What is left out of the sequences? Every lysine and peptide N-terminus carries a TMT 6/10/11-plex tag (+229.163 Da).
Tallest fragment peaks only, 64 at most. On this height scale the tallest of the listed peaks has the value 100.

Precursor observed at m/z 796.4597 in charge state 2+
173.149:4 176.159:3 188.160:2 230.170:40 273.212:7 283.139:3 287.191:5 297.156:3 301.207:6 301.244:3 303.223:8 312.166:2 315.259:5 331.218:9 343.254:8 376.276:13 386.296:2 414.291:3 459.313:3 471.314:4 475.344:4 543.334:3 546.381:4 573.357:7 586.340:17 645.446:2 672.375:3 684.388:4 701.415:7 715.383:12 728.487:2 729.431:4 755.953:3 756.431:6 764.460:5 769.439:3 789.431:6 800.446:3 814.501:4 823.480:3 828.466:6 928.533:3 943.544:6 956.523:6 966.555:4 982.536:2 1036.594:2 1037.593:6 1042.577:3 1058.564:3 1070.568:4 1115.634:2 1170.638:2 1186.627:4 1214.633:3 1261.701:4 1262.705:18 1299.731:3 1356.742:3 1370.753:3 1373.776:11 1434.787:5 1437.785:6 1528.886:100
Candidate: AIEEQM[Oxidation]VAVK
Certainty: fairly confident, 90%
Modifications: oxidation on M6
Monoisotopic mass: 1590.9057 Da
Explained intensity: 22%
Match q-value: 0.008
Protein: RNA cytidine acetyltransferase (NAT10, A0A8C0P9F5)
Species: Canis lupus
Order taken from the database: Q5-M6
Assignments: cleaved tag (230.170) | y1 (376.276) | a1 (273.212) | b1 (301.207) | prec-CH4SO++ (764.460) | y2 (475.344) | y3 (546.381) | b3 (543.334) | b4 (672.375) | b2 (414.291) | y5-CH4SO (728.487) | a2 (386.296) | b7-CH4SO (982.536) | y4 (645.446)

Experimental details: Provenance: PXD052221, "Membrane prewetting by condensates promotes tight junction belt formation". The sample derives from Canis lupus familiaris. Cleavage enzyme: trypsin. The instrument in this experiment was Orbitrap Fusion Lumos.